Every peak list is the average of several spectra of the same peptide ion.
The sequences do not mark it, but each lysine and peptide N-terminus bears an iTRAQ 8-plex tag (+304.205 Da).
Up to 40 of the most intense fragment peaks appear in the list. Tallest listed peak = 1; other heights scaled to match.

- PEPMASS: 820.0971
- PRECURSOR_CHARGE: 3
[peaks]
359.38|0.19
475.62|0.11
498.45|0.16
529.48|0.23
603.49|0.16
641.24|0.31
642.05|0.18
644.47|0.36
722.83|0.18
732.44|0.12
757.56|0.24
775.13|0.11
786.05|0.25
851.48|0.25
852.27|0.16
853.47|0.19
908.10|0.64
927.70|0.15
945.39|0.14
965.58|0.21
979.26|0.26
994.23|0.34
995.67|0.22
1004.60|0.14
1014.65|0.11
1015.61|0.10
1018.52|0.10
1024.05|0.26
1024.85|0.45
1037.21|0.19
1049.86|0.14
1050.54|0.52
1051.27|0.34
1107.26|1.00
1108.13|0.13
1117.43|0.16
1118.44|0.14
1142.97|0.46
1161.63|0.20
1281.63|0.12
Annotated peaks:
359.38,y3
529.48,y5
644.47,y6
757.56,y7
927.70,y9
1014.65,y10
1004.60,b7
1281.63,b9
722.83,b10 2+
851.48,b13 2+
908.10,b14 2+
965.58,b15 2+
994.23,b16 2+
1050.54,b17 2+
1107.26,b18 2+
1142.97,b19 2+
786.05,b12-H2O 2+
Best candidate: GIN(deam)EDGINYYSGLIDGLIAR 80% / GINEDGIN(deam)YYSGLIDGLIAR 20%
These differ only in where the modification sits.
Protein: Myrosinase 2 (TGG2, Q9C5C2); Position in protein: 142-161; Taxon: Arabidopsis thaliana

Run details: Organism(s): Arabidopsis thaliana. Which fragmentation method? CID. Low-resolution MS/MS; allow 0.5 m/z on fragment masses.